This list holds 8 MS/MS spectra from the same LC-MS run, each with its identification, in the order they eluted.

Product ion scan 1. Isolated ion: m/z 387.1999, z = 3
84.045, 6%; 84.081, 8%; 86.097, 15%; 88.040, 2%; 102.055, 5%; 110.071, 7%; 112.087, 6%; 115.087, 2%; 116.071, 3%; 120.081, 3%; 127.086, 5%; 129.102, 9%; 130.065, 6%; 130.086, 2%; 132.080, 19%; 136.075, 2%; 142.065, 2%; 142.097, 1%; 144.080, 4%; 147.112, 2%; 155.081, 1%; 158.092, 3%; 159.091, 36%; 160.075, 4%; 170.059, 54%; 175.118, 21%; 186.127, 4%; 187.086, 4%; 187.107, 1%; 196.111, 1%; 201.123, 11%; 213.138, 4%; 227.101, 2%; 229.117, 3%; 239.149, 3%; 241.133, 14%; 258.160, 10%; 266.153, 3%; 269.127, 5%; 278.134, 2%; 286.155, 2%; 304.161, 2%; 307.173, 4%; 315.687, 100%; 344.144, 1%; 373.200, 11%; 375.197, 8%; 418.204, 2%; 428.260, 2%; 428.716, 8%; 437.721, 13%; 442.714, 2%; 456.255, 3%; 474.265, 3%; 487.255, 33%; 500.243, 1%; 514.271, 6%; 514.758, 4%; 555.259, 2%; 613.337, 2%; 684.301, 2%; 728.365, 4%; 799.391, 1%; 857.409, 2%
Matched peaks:
y(1)	175.118
y(2)	304.161
y(3)	375.197
y(4)²⁺	266.153
y(5)²⁺	315.687
y(6)²⁺	373.200
y(7)²⁺	437.721
y(8)²⁺	487.255
b(2)	286.155
b(7)²⁺	428.716
y(1)-NH3	158.092
y(4)-NH3	514.271
y(5)-NH3	613.337
y(5)-NH3²⁺	307.173
y(6)-NH3	728.365
y(7)-NH3	857.409
a(2)	258.160
int VE-CO	201.123
int VE	229.117
int VED	344.144
int VRAE	456.255
int EDVR	500.243
immonium E-H2O	84.045
immonium D	88.040
immonium E	102.055
immonium R-NH3	112.087
immonium W	159.091
Putative peptide: WVEDVRAER
Estimated confidence: very high, 99%

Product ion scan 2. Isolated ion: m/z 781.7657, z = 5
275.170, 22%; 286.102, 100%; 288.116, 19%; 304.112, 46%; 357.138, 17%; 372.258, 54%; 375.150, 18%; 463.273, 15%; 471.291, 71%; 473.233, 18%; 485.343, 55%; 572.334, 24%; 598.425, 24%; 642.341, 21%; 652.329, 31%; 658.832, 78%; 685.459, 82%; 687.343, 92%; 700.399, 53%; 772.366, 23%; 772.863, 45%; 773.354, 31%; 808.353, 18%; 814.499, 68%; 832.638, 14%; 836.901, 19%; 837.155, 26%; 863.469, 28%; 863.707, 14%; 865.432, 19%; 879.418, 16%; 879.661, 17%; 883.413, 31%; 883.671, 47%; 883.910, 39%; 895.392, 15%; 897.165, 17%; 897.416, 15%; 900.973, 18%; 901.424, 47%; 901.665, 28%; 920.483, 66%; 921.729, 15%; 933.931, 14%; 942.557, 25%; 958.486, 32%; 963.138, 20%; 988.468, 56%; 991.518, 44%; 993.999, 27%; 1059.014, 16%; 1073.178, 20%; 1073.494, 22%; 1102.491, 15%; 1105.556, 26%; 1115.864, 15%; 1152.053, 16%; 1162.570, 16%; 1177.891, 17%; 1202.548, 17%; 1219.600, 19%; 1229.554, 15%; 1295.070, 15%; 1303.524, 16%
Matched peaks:
y(3)	372.258
y(4)	485.343
y(5)	598.425
y(6)	685.459
y(7)	814.499
y(8)	942.557
y(16)²⁺	900.973
y(17)²⁺	958.486
y(18)²⁺	993.999
b(3)	304.112
b(4)	375.150
b(18)²⁺	895.392
b(27)³⁺	921.729
y(8)-NH3²⁺	463.273
b(3)-H2O	286.102
b(4)-H2O	357.138
int SEA	288.116
int SKEQ	473.233
Putative peptide: SSEAGEGADSKPKEETGEEADASKEQDEAQESIIKPK
Estimated confidence: high, 90%

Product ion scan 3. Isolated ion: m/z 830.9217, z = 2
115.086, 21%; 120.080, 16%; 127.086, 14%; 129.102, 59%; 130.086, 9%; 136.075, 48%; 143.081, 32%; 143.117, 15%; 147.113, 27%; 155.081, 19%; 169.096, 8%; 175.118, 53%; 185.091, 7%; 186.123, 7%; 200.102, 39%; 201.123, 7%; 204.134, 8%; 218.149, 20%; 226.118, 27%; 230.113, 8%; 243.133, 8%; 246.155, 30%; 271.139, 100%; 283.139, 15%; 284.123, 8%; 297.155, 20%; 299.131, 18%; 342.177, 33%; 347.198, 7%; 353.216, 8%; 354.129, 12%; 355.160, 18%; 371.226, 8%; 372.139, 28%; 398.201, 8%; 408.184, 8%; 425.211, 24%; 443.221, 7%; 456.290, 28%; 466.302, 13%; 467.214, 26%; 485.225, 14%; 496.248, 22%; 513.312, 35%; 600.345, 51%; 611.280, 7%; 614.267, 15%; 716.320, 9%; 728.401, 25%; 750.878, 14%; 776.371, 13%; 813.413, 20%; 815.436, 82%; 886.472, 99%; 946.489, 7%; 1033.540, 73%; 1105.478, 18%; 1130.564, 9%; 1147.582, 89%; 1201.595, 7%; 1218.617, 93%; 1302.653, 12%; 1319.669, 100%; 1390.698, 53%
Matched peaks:
y(1)	175.118
y(2)	246.155
y(4)	456.290
y(5)	513.312
y(6)	600.345
y(7)	728.401
y(8)	815.436
y(9)	886.472
y(10)	1033.540
y(11)	1147.582
y(12)	1218.617
y(13)	1319.669
y(14)	1390.698
b(2)	143.081
b(3)	271.139
b(4)	342.177
b(5)	443.221
y(11)-NH3	1130.564
y(12)-NH3	1201.595
y(13)-NH3	1302.653
y(15)-H2O²⁺	750.878
b(5)-H2O	425.211
b(6)-H2O	496.248
b(7)-NH3	611.280
a(2)	115.086
int GP-CO	127.086
int GP	155.081
int AQ	200.102
immonium F	120.080
Putative peptide: AAQATANFASQSGPLAR
Estimated confidence: very high, 99%

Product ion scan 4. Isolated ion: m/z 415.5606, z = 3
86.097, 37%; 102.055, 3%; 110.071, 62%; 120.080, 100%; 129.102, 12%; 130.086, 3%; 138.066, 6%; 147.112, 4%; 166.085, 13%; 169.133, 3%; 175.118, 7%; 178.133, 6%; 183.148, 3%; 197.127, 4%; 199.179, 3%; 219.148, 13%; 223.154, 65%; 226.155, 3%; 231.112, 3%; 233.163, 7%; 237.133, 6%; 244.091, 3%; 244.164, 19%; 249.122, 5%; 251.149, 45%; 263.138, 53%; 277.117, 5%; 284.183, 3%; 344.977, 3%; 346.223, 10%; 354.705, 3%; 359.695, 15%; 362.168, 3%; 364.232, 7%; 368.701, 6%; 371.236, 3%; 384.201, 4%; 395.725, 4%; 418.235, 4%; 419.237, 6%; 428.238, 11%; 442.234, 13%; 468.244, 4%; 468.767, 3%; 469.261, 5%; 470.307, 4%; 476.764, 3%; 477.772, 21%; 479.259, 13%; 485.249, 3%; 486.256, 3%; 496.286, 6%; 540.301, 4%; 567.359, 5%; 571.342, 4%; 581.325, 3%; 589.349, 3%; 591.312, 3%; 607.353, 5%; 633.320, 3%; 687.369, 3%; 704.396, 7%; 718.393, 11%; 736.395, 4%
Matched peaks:
y(1)	166.085
y(2)	263.138
b(2)	251.149
b(3)	364.232
b(4)	479.259
b(5)	607.353
b(6)	736.395
b(6)²⁺	368.701
b(7)²⁺	442.234
b(3)-H2O	346.223
b(6)-H2O²⁺	359.695
a(2)	223.154
int VP-CO	169.133
int VP	197.127
int EF-CO	249.122
int EF	277.117
int IDKE	486.256
immonium L/I	86.097
immonium E	102.055
immonium H	110.071
immonium F	120.080
Putative peptide: HIIDKEFVPF
Estimated confidence: very high, 99%

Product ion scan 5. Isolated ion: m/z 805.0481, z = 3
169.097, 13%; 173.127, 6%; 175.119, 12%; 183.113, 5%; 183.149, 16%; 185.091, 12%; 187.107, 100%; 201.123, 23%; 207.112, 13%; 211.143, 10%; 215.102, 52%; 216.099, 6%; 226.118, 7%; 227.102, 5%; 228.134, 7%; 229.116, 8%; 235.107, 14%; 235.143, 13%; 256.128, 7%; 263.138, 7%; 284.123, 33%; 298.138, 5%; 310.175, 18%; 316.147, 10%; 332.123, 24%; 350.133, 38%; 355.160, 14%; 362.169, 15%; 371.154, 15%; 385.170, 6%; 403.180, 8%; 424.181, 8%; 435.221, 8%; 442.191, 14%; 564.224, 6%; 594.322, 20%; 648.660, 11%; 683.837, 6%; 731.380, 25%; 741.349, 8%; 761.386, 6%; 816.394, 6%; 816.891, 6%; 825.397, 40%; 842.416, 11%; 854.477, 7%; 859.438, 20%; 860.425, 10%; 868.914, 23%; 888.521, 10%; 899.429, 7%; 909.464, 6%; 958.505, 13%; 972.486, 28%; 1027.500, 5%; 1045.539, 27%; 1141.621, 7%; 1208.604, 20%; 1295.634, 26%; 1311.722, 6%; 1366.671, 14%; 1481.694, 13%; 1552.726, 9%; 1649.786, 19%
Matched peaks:
y(2)	310.175
y(5)	594.322
y(6)	731.380
y(7)	859.438
y(8)	958.505
y(9)	1045.539
y(10)	1208.604
y(11)	1295.634
y(12)	1366.671
y(12)²⁺	683.837
y(13)	1481.694
y(13)²⁺	741.349
y(14)	1552.726
y(15)	1649.786
y(15)²⁺	825.397
y(16)²⁺	868.914
b(2)	215.102
b(3)	362.169
b(5)	564.224
y(7)-NH3	842.416
y(15)-H2O²⁺	816.394
y(15)-NH3²⁺	816.891
a(2)	187.107
int PA	169.097
int IS-CO	173.127
int IS-H2O	183.113
int SP	185.091
int IS	201.123
int FS-CO	207.112
int VQ	228.134
int DI	229.116
int FS	235.107
int SPA	256.128
int PAD	284.123
int SDI-H2O	298.138
int SDI	316.147
int FSD-H2O	332.123
int FSD	350.133
int PADA	355.160
int SPAD	371.154
int SDIS	403.180
int PADAS	442.191
Putative peptide: DVFSDISPADASYSVQHGNLYK
Estimated confidence: very high, 99%

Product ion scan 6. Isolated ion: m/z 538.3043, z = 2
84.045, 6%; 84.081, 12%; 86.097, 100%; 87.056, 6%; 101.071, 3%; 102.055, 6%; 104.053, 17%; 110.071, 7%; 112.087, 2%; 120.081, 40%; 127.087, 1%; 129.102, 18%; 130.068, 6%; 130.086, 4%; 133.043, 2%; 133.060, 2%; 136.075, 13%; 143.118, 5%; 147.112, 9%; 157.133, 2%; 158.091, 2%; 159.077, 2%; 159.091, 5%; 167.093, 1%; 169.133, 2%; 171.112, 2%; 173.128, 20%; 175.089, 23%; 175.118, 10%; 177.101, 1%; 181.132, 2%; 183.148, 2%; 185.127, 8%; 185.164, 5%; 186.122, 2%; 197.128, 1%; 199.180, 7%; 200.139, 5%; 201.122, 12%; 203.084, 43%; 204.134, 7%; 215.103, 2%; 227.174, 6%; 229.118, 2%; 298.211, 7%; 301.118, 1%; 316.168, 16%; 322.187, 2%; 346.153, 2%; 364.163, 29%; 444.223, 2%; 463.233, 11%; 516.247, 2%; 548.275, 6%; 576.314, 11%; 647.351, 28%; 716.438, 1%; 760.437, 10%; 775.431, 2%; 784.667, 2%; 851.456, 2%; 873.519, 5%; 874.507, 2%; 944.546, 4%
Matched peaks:
y(1)	147.112
y(2)	204.134
y(3)	364.163
y(4)	463.233
y(5)	576.314
y(6)	647.351
y(7)	760.437
y(8)	873.519
y(9)	944.546
b(2)	203.084
b(3)	316.168
y(1)-H2O	129.102
y(1)-NH3	130.086
y(2)-H2O	186.122
y(3)-H2O	346.153
a(2)	175.089
int AL-CO	157.133
int AL	185.127
int LL-CO	199.180
int LL	227.174
int ALL	298.211
int ALVC(cam)	444.223
immonium K-NH3	84.081
immonium L/I	86.097
immonium M	104.053
immonium C(cam)	133.043
Putative peptide: MALLALVC(cam)GK
Estimated confidence: very high, 99%

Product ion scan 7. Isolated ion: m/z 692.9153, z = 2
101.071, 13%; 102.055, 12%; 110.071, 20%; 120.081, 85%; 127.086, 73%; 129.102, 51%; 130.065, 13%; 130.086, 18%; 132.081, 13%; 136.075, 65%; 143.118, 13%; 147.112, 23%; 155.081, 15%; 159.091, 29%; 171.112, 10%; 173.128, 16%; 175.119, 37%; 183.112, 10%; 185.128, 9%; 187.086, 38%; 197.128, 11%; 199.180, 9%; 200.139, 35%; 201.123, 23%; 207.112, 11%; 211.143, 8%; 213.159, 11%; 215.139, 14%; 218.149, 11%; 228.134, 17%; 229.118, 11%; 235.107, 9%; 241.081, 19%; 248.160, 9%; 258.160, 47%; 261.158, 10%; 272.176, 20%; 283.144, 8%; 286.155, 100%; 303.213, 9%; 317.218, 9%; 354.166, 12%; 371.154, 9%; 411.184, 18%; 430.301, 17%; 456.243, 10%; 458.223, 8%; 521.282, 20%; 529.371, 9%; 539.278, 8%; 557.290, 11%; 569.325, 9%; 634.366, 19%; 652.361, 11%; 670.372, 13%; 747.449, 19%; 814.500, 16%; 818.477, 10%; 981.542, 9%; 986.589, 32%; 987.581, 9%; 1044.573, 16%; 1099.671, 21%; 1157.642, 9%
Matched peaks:
y(1)	147.112
y(2)	218.149
y(3)	317.218
y(4)	430.301
y(5)	529.371
y(8)	814.500
y(10)	986.589
y(11)	1099.671
b(2)	286.155
y(1)-H2O	129.102
y(1)-NH3	130.086
y(2)-H2O	200.139
y(2)-NH3	201.123
a(2)	258.160
immonium W	159.091
Putative peptide: VWITAGDIVLVAK
Estimated confidence: very high, 99%

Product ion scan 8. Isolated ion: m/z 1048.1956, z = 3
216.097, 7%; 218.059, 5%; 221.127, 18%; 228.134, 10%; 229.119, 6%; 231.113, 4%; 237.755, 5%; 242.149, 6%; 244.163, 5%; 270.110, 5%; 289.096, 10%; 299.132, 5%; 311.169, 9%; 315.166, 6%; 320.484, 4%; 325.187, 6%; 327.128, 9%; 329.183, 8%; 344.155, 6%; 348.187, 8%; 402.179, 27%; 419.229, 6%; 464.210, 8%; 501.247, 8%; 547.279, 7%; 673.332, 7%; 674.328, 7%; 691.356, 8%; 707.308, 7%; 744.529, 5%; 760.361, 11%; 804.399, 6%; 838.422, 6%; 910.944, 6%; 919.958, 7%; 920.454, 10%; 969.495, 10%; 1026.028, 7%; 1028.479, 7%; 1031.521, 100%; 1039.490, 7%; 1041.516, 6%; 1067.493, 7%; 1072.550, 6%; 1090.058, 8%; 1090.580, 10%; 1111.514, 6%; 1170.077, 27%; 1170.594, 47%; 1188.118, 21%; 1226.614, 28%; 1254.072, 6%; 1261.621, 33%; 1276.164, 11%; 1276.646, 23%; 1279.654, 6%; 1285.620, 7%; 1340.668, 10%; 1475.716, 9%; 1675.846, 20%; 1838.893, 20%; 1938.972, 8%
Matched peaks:
y(3)	348.187
y(4)	419.229
y(5)	547.279
y(6)	707.308
y(11)	1261.621
y(13)	1475.716
y(15)	1675.846
y(15)²⁺	838.422
y(16)	1838.893
y(16)²⁺	919.958
y(17)²⁺	969.495
y(18)²⁺	1026.028
y(19)²⁺	1090.058
y(20)²⁺	1170.077
y(21)²⁺	1226.614
y(22)²⁺	1276.164
b(4)	464.210
b(17)	1938.972
y(9)-NH3	1072.550
y(16)-H2O²⁺	910.944
b(2)-H2O	231.113
b(6)-H2O	673.332
a(2)	221.127
int TQV-H2O	311.169
int TQV	329.183
int NTQ	344.155
int IC(cam)Q	402.179
int QVIC(cam)	501.247
y(16)²⁺ M+1	920.454
Putative peptide: FTNTQVIC(cam)QIVYSLVDGDRILC(cam)QANSK
Estimated confidence: very high, 99%

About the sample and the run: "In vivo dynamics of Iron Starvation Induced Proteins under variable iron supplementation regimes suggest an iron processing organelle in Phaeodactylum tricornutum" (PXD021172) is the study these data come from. The sample material stems from Phaeodactylum tricornutum. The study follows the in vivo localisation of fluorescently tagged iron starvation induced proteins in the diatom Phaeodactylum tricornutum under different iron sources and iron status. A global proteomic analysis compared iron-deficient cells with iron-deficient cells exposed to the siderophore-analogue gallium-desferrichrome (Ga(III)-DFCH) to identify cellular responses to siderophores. Cells grown in Mf medium, then 3 days iron-deficient ± 1 µM Ga(III)-DFCH; sonication with digitonin, acetone precipitation, trypsin digestion, ZipTip desalting; nanoLC C18 50 cm, 2 h gradient, Q Exactive Plus, HCD Top20 DDA. Sample details: material: cells. Proteins were subjected to digestion with trypsin. Spectra were acquired on Q Exactive Plus.